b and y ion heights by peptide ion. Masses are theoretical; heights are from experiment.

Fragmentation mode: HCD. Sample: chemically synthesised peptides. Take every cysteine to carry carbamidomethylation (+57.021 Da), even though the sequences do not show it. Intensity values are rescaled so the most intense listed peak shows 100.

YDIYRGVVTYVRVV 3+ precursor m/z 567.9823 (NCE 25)
118.086  2 = y1 | 279.098  34 = b2 |
318.197  8 = y5++ | 356.177  1 = b5++ |
368.721  14 = y6++ | 373.256  7 = y3 |
384.687  2 = b6++ | 392.182  3 = b3 |
418.255  6 = y7++ | 434.222  16 = b7++ |
472.324  36 = y4 | 483.756  10 = b8++ |
534.280  10 = b9++ | 574.351  6 = y10++ |
615.811  1 = b10++ | 635.388  46 = y5 |
655.883  47 = y11++ | 712.425  100 = y12++ |
736.435  66 = y6 | 768.367  5 = b6 |
769.938  75 = y13++ | 792.930  3 = b13++ |
835.504  16 = y7 | 867.436  33 = b7 |
966.504  19 = b8 | 1067.552  6 = b9

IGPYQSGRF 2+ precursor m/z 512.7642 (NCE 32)
166.086  2 = y1 | 171.113  10 = b2 |
268.166  3 = b3 | 297.653  1 = y5++ |
379.209  12 = y3 | 427.711  100 = y7++ |
456.222  33 = y8++ | 466.241  63 = y4 |
594.299  99 = y5 | 757.363  91 = y6 |
854.416  36 = y7 | 911.437  82 = y8

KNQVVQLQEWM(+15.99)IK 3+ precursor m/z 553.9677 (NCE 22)
147.113  12 = y1 | 235.640  3 = b4++ |
243.145  2 = b2 | 260.197  8 = y2 |
285.174  25 = b5++ | 297.159  1 = y4++ |
349.203  65 = b6++ | 361.681  4 = y5++ |
371.204  10 = b3 | 405.745  38 = b7++ |
407.232  13 = y3 | 425.710  20 = y6++ |
469.775  15 = b8++ | 470.272  67 = b4 |
482.252  28 = y7++ | 534.296  19 = b9++ |
546.281  21 = y8++ | 569.341  82 = b5 |
593.312  57 = y4 | 595.816  8 = y9++ |
627.336  2 = b10++ | 645.350  2 = y10++ |
697.399  99 = b6 | 700.853  6 = b11++ |
722.354  100 = y5 | 757.395  3 = b12++ |
810.483  25 = b7 | 850.413  76 = y6 |
938.542  5 = b8 | 963.497  37 = y7 |
1067.584  2 = b9 | 1091.555  6 = y8

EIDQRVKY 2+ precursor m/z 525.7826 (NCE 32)
182.081  24 = y1 | 243.134  7 = b2 |
310.176  20 = y2 | 347.206  12 = y5++ |
358.161  1 = b3 | 404.719  9 = y6++ |
409.245  3 = y3 | 435.246  23 = b7++ |
461.261  10 = y7++ | 565.346  14 = y4 |
642.321  16 = b5 | 693.404  51 = y5 |
741.389  11 = b6 | 808.431  100 = y6 |
869.484  13 = b7 | 921.515  5 = y7

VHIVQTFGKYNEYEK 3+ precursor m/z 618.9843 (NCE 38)
147.113  45 = y1 | 237.135  100 = b2 |
276.155  9 = y2 | 350.219  49 = b3 |
439.219  15 = y3 | 449.287  10 = b4 |
487.235  5 = y7++ | 515.746  3 = y8++ |
568.261  10 = y4 | 577.346  4 = b5 |
639.804  5 = y10++ | 678.393  5 = b6 |
682.304  16 = y5 | 753.367  6 = y12++ |
845.368  29 = y6 | 878.439  3 = y14++ |
973.463  7 = y7 | 1030.484  22 = y8 |
1173.641  3 = b10 | 1177.552  12 = y9 |
1278.600  9 = y10

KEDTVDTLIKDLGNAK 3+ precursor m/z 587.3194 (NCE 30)
147.113  22 = y1 | 218.150  17 = y2 |
258.145  6 = b2 | 373.172  6 = b3 |
373.214  28 = y7++ | 389.214  17 = y4 |
395.185  11 = b7++ | 429.756  22 = y8++ |
486.298  6 = y9++ | 502.298  39 = y5 |
536.822  61 = y10++ | 573.288  11 = b5 |
594.335  11 = y11++ | 617.325  78 = y6 |
629.830  17 = b11++ | 643.869  11 = y12++ |
686.372  17 = b12++ | 688.315  33 = b6 |
694.393  28 = y13++ | 745.420  83 = y7 |
751.907  67 = y14++ | 771.904  6 = b14++ |
789.362  28 = b7 | 807.423  22 = b15++ |
816.428  100 = y15++ | 858.504  33 = y8 |
902.447  44 = b8 | 971.588  6 = y9 |
1015.531  17 = b9 | 1187.663  11 = y11

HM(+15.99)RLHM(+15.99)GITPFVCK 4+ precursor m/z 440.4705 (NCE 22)
147.113  2 = y1 | 203.610  1 = y3++ |
299.139  5 = b7+++ | 307.143  18 = y2 |
325.670  100 = y5++ | 336.834  9 = b8+++ |
346.176  3 = b5++ | 370.516  47 = b9+++ |
376.194  9 = y6++ | 402.867  9 = b10+++ |
406.212  40 = y3 | 419.694  4 = b6++ |
440.226  11 = y11+++ | 448.205  26 = b7++ |
504.747  71 = b8++ | 534.764  1 = y9++ |
541.272  3 = y13+++ | 553.280  38 = y4 |
554.287  10 = b4 | 555.271  64 = b9++ |
650.333  85 = y5 | 677.331  5 = b11++ |
751.381  6 = y6

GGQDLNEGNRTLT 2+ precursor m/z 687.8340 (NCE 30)
115.050  11 = b2 | 120.066  8 = y1 |
233.150  11 = y2 | 243.109  21 = b3 |
334.197  2 = y3 | 358.136  40 = b4 |
471.220  16 = b5 | 490.298  11 = y4 |
521.239  2 = b10++ | 571.763  7 = b11++ |
585.263  3 = b6 | 604.341  9 = y5 |
661.363  68 = y6 | 714.305  7 = b7 |
790.405  42 = y7 | 904.448  100 = y8 |
1017.532  29 = y9 | 1041.471  9 = b10 |
1132.559  35 = y10 | 1142.518  10 = b11

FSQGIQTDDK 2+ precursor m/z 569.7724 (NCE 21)
147.113  7 = y1 | 235.108  40 = b2 |
262.140  23 = y2 | 363.166  13 = b3 |
377.167  10 = y3 | 420.188  13 = b4 |
452.722  93 = y8++ | 478.214  30 = y4 |
496.238  33 = y9++ | 533.272  20 = b5 |
606.273  50 = y5 | 661.330  10 = b6 |
719.357  17 = y6 | 776.378  100 = y7 |
877.405  10 = b8 | 904.437  47 = y8 |
991.469  27 = y9

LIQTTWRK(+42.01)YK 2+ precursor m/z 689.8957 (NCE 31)
147.113  17 = y1 | 227.175  30 = b2 |
310.176  10 = y2 | 355.234  17 = b3 |
456.282  3 = b4 | 480.282  2 = y3 |
512.782  12 = y7++ | 535.311  6 = b8++ |
576.812  92 = y8++ | 633.354  46 = y9++ |
636.383  12 = y4 | 822.462  29 = y5 |
899.510  8 = b7 | 923.510  44 = y6 |
1024.557  90 = y7 | 1069.615  10 = b8 |
1152.616  100 = y8 | 1232.679  12 = b9 |
1265.700  4 = y9

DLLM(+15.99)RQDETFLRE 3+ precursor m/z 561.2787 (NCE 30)
229.118  40 = b2 | 282.661  3 = y4++ |
304.162  5 = y2 | 333.184  4 = y5++ |
342.202  6 = b3 | 417.246  17 = y3 |
444.716  1 = b7++ | 564.314  26 = y4 |
597.299  18 = y9++ | 665.362  36 = y5 |
670.817  52 = y10++ | 727.359  100 = y11++ |
773.397  4 = b6 | 794.404  14 = y6 |
888.424  4 = b7 | 909.431  5 = y7

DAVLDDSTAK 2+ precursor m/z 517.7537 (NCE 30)
147.113  2 = y1 | 187.071  48 = b2 |
218.150  4 = y2 | 286.140  21 = b3 |
319.198  3 = y3 | 375.187  2 = y7++ |
406.230  8 = y4 | 424.722  2 = y8++ |
521.257  12 = y5 | 636.284  51 = y6 |
749.368  100 = y7 | 848.436  25 = y8